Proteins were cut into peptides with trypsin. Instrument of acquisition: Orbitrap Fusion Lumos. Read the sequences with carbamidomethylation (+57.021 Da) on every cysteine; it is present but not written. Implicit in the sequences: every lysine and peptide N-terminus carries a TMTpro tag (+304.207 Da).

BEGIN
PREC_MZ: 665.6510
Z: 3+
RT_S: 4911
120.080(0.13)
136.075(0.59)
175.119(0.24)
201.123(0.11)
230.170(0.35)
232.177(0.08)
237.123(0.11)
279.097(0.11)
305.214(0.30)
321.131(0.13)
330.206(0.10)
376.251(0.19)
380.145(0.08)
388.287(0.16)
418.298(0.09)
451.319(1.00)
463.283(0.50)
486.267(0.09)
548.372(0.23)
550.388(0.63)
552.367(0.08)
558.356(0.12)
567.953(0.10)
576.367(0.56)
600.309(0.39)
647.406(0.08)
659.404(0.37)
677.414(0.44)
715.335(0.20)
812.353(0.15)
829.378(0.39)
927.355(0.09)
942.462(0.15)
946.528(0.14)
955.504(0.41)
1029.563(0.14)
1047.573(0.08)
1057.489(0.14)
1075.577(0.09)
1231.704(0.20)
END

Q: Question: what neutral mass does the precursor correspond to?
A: 1993.931 Da. Working: subtract the proton mass 1.00728 from the m/z, then multiply by 3.

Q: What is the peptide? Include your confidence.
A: ASITYDLNDNS[+79.9663]LER - 0.99

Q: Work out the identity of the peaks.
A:
175.119,y(1)+
927.355,y(7)+
376.251,b(1)+
463.283,b(2)+
576.367,b(3)+
677.414,b(4)+
955.504,b(6)+
486.267,y(4)-H3PO4+
600.309,y(5)-H3PO4+
715.335,y(6)-H3PO4+
829.378,y(7)-H3PO4+
942.462,y(8)-H3PO4+
1057.489,y(9)-H3PO4+
558.356,b(3)-H2O+
659.404,b(4)-H2O+
548.372,a(3)+
201.123,int SI
279.097,int YD
380.145,int TYD
136.075,immonium Y
305.214,cleaved tag

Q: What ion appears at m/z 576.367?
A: m/z 576.367 is assigned as b(3)+, that is, the first 3 residues (ASI), charge 1+.

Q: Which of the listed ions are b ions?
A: b1, b2, b3, b4 and b6.